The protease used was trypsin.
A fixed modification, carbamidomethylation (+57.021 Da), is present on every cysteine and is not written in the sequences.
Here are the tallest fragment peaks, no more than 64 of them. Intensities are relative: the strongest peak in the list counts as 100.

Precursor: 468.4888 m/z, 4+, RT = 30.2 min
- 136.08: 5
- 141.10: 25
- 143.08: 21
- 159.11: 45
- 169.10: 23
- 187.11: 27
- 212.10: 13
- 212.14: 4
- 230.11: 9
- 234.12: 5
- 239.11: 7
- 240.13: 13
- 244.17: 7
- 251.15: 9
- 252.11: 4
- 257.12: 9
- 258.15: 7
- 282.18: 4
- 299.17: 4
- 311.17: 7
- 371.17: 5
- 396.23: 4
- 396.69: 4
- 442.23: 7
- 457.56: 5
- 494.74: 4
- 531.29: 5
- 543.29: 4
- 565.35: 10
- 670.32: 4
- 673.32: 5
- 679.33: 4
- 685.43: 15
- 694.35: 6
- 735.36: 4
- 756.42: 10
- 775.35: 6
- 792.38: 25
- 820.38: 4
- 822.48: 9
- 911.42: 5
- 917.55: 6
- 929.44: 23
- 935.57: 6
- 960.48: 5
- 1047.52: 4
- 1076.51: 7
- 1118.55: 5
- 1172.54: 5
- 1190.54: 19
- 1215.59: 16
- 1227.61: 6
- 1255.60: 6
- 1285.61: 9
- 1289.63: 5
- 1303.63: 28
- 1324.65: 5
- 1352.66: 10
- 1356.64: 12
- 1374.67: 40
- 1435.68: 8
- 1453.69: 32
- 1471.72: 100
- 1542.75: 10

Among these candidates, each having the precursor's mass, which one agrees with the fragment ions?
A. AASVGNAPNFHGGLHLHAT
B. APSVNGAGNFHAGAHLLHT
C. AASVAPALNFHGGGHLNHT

Best fit: C
Per candidate, the matched b and y ions number 4 for A, 2 for B and 15 for C.

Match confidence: 99%
Peaks accounted for:
* 1471.72 = y14
* 159.11 = internal SV-CO
* 1374.67 = y13
* 1303.63 = y12
* 187.11 = internal SV
* 141.10 = internal AP-CO
* 792.38 = y8
* 929.44 = y9
* 169.10 = internal AP
* 143.08 = b2
* 1190.54 = y11
* 240.13 = internal APA
* 212.10 = b3-H2O
* 1356.64 = y13-H2O
* 1542.75 = y15
* 230.11 = b3
* 251.15 = internal HL
* 1285.61 = y12-H2O
* 257.12 = y2
* 311.17 = b4-H2O
* 258.15 = internal ASV
* 239.11 = y2-H2O
* 1076.51 = y10
* 694.35 = b15^2
* 775.35 = y8-NH3
* 371.17 = y3
* 911.42 = y9-H2O
* 1172.54 = y11-H2O
* 396.23 = internal PALN
* 282.18 = internal PAL
* 679.33 = y13-NH3^2
* 735.36 = y7
* 543.29 = internal PALNF
* 396.69 = y8^2
* 252.11 = internal NH
* 299.17 = internal ALN